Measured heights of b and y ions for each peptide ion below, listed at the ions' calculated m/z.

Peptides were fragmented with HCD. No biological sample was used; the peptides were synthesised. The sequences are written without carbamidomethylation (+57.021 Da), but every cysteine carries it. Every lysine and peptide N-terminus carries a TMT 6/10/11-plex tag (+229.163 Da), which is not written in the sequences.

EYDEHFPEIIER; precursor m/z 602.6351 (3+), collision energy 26
175.119 5 y1
378.716 17 y6^2
417.246 2 y3
452.206 96 b5^2
520.780 3 y8^2
525.740 45 b6^2
530.330 4 y4
574.267 1 b7^2
585.301 15 y9^2
637.303 25 b3
638.788 3 b8^2
659.372 4 y5
695.330 2 b9^2
756.425 100 y6
766.346 29 b4
816.393 2 b11^2
903.493 14 y7
1050.473 5 b6

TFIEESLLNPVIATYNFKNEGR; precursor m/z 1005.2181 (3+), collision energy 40
175.119 7 y1
232.140 18 y2
331.218 25 b1
361.183 3 y3
475.226 7 y4
478.286 41 b2
591.370 49 b3
628.833 3 y8^2
679.357 5 y9^2
714.875 4 y10^2
720.413 54 b4
771.417 7 y11^2
832.484 6 y5
849.456 56 b5
869.478 12 y13^2
926.499 3 y14^2
936.488 100 b6
979.552 6 y6
1049.572 54 b7
1093.595 12 y7
1162.656 26 b8
1256.658 14 y8
1276.699 28 b9
1357.706 18 y9
1428.743 33 y10
1541.827 22 y11
1640.896 4 y12
1737.948 13 y13
1851.991 3 y14

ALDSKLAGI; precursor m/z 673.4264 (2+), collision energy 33
301.207 27 b1
414.291 17 b2
487.308 31 b5^2
529.318 84 b3
543.850 64 b6^2
579.368 100 b7^2
607.879 53 b8^2
730.502 7 y5
817.534 64 y6
932.561 23 y7
1045.646 17 y8

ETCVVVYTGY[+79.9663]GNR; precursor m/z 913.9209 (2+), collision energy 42
175.119 80 y1
289.162 12 y2
346.183 16 y3
359.213 87 b1
460.260 32 b2
620.291 100 b3
646.234 18 y5
719.360 91 b4
747.282 18 y6
818.428 77 b5
910.345 18 y7
917.496 35 b6
1009.414 14 y8
1080.560 5 b7
1108.482 11 y9

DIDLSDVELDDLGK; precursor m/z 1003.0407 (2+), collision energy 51
345.197 100 b1
376.276 9 y1
433.297 11 y2
458.281 13 b2
546.381 6 y3
573.308 62 b3
661.408 2 y4
686.392 5 b4
773.424 3 b5
888.451 13 b6
987.520 1 b7

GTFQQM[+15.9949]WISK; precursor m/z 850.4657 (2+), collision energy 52
287.192 69 b1
376.276 42 y1
388.239 100 b2
463.308 39 y2
535.308 56 b3
576.392 12 y3
663.366 53 b4
762.471 3 y4
791.425 22 b5